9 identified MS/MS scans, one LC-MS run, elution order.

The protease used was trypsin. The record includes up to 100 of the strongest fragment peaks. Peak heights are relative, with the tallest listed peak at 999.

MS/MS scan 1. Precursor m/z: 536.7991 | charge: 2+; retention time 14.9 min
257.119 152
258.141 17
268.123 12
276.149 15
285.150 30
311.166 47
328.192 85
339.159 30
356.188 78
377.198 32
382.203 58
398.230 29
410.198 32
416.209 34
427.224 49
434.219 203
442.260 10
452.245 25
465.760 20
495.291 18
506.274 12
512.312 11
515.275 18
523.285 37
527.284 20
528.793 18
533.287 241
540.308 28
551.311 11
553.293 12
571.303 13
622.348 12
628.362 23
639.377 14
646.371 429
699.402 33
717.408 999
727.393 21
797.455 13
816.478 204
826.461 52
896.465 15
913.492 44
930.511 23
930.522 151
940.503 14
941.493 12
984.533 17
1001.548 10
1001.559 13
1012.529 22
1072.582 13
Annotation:
  276.15 y_2 +EK
  377.20 y_3 +T
  434.22 y_4 +G
  533.29 y_5 +V
  646.37 y_6 +L
  717.41 y_7 +A
  816.48 y_8 +V
  930.52 y_9 +N
  465.76 y_9 2+
  1001.56 y_10 +A
  257.12 b_3 +AAN
  356.19 b_4 +V
  427.22 b_5 +A
  540.31 b_6 +L
  639.38 b_7 +V
  797.46 b_9 +GT
  258.14 y_2-H2O
  416.21 y_4-H2O
  515.28 y_5-H2O
  628.36 y_6-H2O
  699.40 y_7-H2O
  913.49 y_9-NH3
  984.53 y_10-NH3
  339.16 b_4-NH3
  410.20 b_5-NH3
  523.29 b_6-NH3
  622.35 b_7-NH3
  328.19 a_4
  512.31 a_6
  1072.58 parent
Peptide call: AANVALVGTEK
Estimated confidence: 0.99
Lower-ranked matches: none

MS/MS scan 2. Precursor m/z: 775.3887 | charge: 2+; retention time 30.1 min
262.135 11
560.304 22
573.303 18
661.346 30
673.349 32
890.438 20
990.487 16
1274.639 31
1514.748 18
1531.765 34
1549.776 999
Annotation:
  262.14 y_2 +DK
  560.30 y_5 +ALN
  661.35 y_6 +T
  573.30 y_11 2+
  1274.64 y_12 +E
  673.35 y_13 2+ +A
  990.49 b_10
  1549.78 parent
Peptide call: GFAEGADKITALNDK
Estimated confidence: 0.90
Lower-ranked matches: none

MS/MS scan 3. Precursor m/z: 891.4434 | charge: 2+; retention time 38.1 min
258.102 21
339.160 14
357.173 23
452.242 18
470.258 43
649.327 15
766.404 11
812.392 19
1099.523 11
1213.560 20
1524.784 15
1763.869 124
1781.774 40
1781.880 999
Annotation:
  649.33 y_6
  812.39 y_7 +Y
  1099.52 y_9 +TW
  1213.56 y_10 +N
  1524.78 y_13 +VIV
  258.10 b_2 +EQ
  357.17 b_3 +V
  470.26 b_4 +I
  339.16 b_3-H2O
  452.24 b_4-H2O
  766.40 b_7-H2O
  1781.88 parent
Peptide call: EQVIVNTWYGGEMKK
Estimated confidence: 0.90
Lower-ranked matches: none

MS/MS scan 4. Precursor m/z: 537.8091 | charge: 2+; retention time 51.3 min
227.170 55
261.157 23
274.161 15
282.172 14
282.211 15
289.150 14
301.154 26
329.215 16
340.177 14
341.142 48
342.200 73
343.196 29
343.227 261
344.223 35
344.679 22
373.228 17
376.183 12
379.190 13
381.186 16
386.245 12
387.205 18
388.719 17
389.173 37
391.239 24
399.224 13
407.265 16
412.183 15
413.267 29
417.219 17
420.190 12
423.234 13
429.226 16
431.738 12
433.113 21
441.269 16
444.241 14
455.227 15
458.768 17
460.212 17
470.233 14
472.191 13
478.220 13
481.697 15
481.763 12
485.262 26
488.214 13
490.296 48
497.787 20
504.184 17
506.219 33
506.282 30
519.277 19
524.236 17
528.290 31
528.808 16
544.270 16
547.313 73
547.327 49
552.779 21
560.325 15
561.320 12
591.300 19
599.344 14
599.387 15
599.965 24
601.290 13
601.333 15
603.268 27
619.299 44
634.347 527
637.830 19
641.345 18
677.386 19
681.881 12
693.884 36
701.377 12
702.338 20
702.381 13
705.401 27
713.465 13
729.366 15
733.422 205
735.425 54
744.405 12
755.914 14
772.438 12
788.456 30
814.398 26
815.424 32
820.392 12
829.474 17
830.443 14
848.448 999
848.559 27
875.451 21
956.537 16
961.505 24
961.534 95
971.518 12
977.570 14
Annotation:
  343.23 y_3 +PVK
  490.30 y_4 +F
  547.33 y_5 +G
  274.16 y_5 2+
  634.35 y_6 +S
  733.42 y_7 +V
  848.45 y_8 +D
  961.53 y_9 +I
  227.17 b_2 +LI
  342.20 b_3 +D
  441.27 b_4 +V
  528.29 b_5 +S
  830.44 y_8-H2O
  528.81 parent-H2O 2+
Peptide call: LIDVSGFPVK
Estimated confidence: 0.99
Lower-ranked matches: none

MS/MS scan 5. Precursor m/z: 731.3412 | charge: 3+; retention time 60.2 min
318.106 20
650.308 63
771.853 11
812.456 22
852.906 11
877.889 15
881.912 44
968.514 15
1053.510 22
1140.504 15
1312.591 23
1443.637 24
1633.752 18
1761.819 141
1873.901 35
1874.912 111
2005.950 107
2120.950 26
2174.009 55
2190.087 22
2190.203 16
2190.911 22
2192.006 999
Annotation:
  650.31 y_6
  1140.50 y_10
  1633.75 y_14
  852.91 y_15 2+ +A
  1761.82 y_16 +G
  1874.91 y_17 +L
  2005.95 y_18 +M
  2120.95 y_19 +D
  318.11 b_3 +ADM
  1312.59 b_12
  1443.64 b_13 +M
  771.85 b_14 2+ +V
  877.89 b_16 2+ +PD
  2192.01 parent
Peptide call: ADMLGADKIHMEMVPDFSGK
Estimated confidence: 0.99
Lower-ranked matches: none

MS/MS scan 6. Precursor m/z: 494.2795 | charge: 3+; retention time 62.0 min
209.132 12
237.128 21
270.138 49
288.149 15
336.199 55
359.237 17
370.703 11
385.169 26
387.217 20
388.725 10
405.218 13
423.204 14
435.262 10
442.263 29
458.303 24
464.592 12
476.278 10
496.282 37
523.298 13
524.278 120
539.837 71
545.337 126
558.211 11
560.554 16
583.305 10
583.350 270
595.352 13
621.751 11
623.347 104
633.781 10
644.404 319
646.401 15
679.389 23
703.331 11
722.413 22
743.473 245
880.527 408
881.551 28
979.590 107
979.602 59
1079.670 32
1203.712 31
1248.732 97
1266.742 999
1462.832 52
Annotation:
  359.24 y_3 +AIR
  458.30 y_4 +V
  545.34 y_5 +S
  644.40 y_6 +V
  743.47 y_7 +V
  880.53 y_8 +H
  979.60 y_9 +V
  539.84 y_10 2+ +V
  583.35 y_11 2+ +S
  1266.74 y_12 +T
  1248.73 y_12-H2O
  385.17 b_4-H2O
  583.31 b_6-H2O
  336.20 internal-VVH
Peptide call: DVTSVVHVVSVAIR
Estimated confidence: 0.99
Lower-ranked matches: none

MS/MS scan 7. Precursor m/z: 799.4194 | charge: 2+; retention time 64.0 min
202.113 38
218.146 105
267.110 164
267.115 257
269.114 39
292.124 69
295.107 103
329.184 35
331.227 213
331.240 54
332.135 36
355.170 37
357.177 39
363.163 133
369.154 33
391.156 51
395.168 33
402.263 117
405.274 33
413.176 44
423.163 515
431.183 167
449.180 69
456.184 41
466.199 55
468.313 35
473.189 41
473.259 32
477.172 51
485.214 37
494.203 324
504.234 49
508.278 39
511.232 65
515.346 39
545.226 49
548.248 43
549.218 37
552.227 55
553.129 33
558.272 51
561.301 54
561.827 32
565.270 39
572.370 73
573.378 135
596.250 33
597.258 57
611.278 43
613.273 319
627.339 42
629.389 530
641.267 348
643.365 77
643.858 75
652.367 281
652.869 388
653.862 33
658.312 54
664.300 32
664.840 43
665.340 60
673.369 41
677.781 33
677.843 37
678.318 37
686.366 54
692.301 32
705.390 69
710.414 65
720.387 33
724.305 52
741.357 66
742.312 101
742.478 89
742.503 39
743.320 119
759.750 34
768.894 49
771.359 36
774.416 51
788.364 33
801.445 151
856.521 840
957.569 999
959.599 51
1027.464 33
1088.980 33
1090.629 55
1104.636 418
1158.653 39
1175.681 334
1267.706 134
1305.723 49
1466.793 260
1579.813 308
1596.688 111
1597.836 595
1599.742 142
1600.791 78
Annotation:
  218.15 y_2 +AK
  331.24 y_3 +L
  402.26 y_4 +A
  515.35 y_5 +I
  572.37 y_6 +G
  629.39 y_7 +G
  742.48 y_8 +L
  856.52 y_10 +GG
  957.57 y_11 +T
  1104.64 y_12 +F
  1175.68 y_13 +A
  652.37 y_14 2+ +Q
  1466.79 y_15 +Y
  295.11 b_2 +MY
  423.16 b_3 +Q
  494.20 b_4 +A
  641.27 b_5 +F
  742.31 b_6 +T
  1158.65 y_13-NH3
  643.37 y_14-H2O 2+
  643.86 y_14-NH3 2+
  477.17 b_4-NH3
  724.31 b_6-H2O
  267.12 a_2
  395.17 a_3
  613.27 a_5
  1597.84 parent
  363.16 internal-YQA
  652.87 y_14 2+ 13C
Peptide call: MYQAFTGGLGGIALAK
Estimated confidence: 0.99
Lower-ranked matches: none

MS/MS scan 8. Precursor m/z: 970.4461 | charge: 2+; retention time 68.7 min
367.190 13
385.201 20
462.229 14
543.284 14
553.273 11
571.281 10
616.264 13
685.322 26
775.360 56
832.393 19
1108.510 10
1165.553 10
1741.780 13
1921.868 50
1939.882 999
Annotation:
  462.23 y_3 +EWK
  775.36 y_6 +PSE
  1108.51 y_9 +TTM
  1741.78 y_14
  385.20 b_4
  571.28 b_5 +W
  685.32 b_6 +N
  832.39 b_7 +F
  1165.55 b_10 +TTM
  367.19 b_4-H2O
  553.27 b_5-H2O
  1939.88 parent
Peptide call: TPVSWNFTTMPSEEWK
Estimated confidence: 0.90
Lower-ranked matches: none

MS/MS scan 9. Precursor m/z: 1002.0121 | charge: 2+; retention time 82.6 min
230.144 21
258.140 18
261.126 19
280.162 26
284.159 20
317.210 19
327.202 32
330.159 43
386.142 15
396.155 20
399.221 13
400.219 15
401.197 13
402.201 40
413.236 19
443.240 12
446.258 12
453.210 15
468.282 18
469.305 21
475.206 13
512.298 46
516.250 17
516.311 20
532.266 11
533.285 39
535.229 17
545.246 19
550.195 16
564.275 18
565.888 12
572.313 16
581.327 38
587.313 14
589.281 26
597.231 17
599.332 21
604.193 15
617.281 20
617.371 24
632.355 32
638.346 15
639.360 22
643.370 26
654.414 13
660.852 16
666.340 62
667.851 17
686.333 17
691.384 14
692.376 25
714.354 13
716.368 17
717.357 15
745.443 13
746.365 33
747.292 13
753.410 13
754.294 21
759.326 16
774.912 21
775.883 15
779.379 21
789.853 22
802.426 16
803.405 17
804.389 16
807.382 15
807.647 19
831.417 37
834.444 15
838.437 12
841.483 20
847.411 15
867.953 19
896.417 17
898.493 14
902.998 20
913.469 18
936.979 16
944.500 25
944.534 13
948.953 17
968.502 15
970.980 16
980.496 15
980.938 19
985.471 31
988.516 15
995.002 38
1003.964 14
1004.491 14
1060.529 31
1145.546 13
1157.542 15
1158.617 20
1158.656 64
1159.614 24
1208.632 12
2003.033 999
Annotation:
  317.21 y_3 +GIK
  446.26 y_4 +E
  533.29 y_5 +S
  632.36 y_6 +V
  745.44 y_7 +I
  988.52 y_9 +EN
  1158.66 y_11 +GL
  746.37 y_14 2+ +SDM
  399.22 b_4
  512.30 b_5 +I
  599.33 b_6 +S
  714.35 b_7 +D
  841.48 y_8-H2O
  936.98 y_18-NH3 2+
  581.33 b_6-H2O
Peptide call: IGVEISDMGLENIVSEGIK
Estimated confidence: 0.90
Lower-ranked matches: none